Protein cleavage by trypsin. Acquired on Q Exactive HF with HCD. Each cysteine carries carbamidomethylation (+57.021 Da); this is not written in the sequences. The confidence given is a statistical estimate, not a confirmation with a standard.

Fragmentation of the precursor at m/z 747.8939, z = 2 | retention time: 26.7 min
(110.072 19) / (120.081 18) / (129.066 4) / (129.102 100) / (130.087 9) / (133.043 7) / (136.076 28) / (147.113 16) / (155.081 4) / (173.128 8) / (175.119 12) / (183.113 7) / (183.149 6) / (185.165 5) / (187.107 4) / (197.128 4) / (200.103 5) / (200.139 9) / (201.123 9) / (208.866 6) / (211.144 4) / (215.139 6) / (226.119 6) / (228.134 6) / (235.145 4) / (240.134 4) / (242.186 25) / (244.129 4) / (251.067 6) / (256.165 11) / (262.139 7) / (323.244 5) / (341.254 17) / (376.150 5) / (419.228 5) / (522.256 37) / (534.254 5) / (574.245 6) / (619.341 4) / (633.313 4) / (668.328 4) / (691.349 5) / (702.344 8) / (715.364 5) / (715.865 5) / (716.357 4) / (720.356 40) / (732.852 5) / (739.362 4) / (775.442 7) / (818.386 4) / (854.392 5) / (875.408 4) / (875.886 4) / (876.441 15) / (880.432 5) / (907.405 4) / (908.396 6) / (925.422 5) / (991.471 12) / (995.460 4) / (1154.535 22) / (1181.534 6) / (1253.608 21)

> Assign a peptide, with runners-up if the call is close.
- LKVYDGVPTPYDK - confident, 99%

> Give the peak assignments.
147.113 [y1], 262.139 [y2], 522.256 [y4], 720.356 [y6], 876.441 [y8], 991.471 [y9], 1154.535 [y10], 1253.608 [y11], 691.349 [y12^2], 242.186 [b2], 341.254 [b3], 619.341 [b5], 129.102 [y1-H2O], 130.087 [y1-NH3], 244.129 [y2-H2O], 702.344 [y6-H2O], 323.244 [b3-H2O], 197.128 [internal-VP], 376.150 [internal-PYD], 136.076 [imm(Y)]

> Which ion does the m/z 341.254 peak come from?
The annotation at m/z 341.254 is b3, which stands for the first 3 residues (LKV), charge 1+.

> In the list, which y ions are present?
y1, y2, y4, y6, y8, y9, y10, y11 and y12.

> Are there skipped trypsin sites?
The number of missed sites is 1: after K2.